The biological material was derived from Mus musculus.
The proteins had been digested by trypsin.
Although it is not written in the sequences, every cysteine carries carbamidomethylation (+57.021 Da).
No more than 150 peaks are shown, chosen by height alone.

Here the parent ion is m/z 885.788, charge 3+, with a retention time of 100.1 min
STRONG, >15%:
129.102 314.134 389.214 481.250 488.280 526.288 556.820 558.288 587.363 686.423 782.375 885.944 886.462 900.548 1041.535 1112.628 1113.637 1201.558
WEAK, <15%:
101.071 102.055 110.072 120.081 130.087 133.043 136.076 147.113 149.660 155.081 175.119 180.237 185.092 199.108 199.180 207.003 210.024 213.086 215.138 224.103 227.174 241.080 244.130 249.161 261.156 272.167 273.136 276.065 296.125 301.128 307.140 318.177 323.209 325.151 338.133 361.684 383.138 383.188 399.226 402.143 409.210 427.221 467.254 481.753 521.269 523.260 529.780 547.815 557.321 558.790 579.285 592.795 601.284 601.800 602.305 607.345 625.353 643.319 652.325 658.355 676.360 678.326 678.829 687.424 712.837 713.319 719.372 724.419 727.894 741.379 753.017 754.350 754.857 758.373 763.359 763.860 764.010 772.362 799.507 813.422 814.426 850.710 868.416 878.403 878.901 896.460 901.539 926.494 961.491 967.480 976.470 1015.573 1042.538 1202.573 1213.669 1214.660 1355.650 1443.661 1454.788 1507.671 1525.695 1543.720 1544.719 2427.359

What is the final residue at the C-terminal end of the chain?
That is lysine (K).

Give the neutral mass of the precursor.
2654.342 Da [(m/z − 1.00728) × 3].

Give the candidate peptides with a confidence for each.
(pyro)-QEPPKIHLDCPGSTPDTIVVVAGNK [very high]

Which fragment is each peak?
147.113 y(1), 261.156 y(2), 318.177 y(3), 389.214 y(4), 488.280 y(5), 686.423 y(7), 799.507 y(8), 900.548 y(9), 1015.573 y(10), 1112.628 y(11), 556.820 y(11)^2, 1213.669 y(12), 607.345 y(12)^2, 1454.788 y(15), 727.894 y(15)^2, 241.080 b(2), 338.133 b(3), 676.360 b(6), 813.422 b(7), 926.494 b(8), 1041.535 b(9), 521.269 b(9)^2, 1201.558 b(10), 601.284 b(10)^2, 1355.650 b(12), 678.326 b(12)^2, 1543.720 b(14), 772.362 b(14)^2, 878.403 b(16)^2, 129.102 y(1)-H2O, 130.087 y(1)-NH3, 244.130 y(2)-NH3, 547.815 y(11)-H2O^2, 719.372 y(15)-NH3^2, 273.136 b(5)-H2O^2, 658.355 b(6)-H2O, 712.837 b(13)-H2O^2, 713.319 b(13)-NH3^2, 1525.695 b(14)-H2O, 763.359 b(14)-H2O^2, 763.860 b(14)-NH3^2, 976.470 b(18)-H2O^2, 213.086 a(2), 155.081 internal PG, 199.108 internal TP, 215.138 internal TI, 276.065 internal DC, 296.125 internal TPD-H2O, 314.134 internal TPD, 323.209 internal PPK, 402.143 internal CPGS, 427.221 internal PDTI, 526.288 internal PDTIV, 625.353 internal PDTIVV, 101.071 immonium Q, 102.055 immonium E, 110.072 immonium H, 133.043 immonium C(cam), 557.321 y(11)^2 M+1, 678.829 b(12)^2 M+1, 687.424 y(7) M+1, 814.426 b(7) M+1, 878.901 b(16)^2 M+1, 1042.538 b(9) M+1, 1113.637 y(11) M+1, 1544.719 b(14) M+1

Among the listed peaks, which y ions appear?
y1, y2, y3, y4, y5, y7, y8, y9, y10, y11, y12 and y15.